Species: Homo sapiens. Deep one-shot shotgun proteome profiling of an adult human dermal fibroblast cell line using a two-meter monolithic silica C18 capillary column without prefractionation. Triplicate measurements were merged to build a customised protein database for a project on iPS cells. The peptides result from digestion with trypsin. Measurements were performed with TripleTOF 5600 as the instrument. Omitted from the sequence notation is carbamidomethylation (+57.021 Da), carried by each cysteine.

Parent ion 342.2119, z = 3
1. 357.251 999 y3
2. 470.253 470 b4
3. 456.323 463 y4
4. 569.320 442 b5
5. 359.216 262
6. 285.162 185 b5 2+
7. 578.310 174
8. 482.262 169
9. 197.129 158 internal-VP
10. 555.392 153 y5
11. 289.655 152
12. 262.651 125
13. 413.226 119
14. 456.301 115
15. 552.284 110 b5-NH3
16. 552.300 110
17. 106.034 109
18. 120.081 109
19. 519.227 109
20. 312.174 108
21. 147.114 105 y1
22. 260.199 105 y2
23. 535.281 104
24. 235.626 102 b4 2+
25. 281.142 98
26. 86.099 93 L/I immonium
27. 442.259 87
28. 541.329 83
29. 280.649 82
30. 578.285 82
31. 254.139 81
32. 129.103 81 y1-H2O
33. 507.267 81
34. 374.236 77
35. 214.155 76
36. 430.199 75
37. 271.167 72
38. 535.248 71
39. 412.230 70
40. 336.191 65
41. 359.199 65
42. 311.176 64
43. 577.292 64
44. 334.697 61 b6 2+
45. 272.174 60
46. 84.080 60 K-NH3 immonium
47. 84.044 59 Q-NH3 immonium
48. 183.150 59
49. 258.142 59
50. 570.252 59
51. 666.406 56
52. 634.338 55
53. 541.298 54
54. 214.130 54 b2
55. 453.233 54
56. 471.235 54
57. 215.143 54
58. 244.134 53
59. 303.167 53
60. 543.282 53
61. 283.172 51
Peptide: RGQQVVPLK
Posterior probability: 99%
Modified residues: none; Calculated mass: 1023.6189 Da; Mass error: -4.9 ppm; Backbone bonds with an ion: 6 of 8; Order not shown by the fragments: R1-G2